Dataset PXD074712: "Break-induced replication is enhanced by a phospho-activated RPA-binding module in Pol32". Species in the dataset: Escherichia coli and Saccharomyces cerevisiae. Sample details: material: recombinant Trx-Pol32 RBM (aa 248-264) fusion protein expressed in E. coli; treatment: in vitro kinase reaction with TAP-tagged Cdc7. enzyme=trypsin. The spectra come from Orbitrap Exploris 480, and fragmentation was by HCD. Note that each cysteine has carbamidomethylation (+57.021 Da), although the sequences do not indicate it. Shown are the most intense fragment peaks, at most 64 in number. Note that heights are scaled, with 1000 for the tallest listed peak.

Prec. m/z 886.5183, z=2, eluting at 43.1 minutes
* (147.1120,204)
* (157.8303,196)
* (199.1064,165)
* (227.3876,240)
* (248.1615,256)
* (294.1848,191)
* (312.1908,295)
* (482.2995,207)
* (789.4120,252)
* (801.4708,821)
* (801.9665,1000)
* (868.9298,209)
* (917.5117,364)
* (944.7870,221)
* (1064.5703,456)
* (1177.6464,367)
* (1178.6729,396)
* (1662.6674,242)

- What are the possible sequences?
  GIPTLLLFKNGEVAATK [99%]

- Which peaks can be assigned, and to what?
  y1 at 147.1120 | y2 at 248.1615 | y8 at 789.4120 | y9 at 917.5117 | y10 at 1064.5703 | y11 at 1177.6464 | y15²⁺ at 801.4708 | b5 at 482.2995 | internal PT at 199.1064 | internal IPT-H2O at 294.1848 | internal IPT at 312.1908 | y15²⁺ M+1 at 801.9665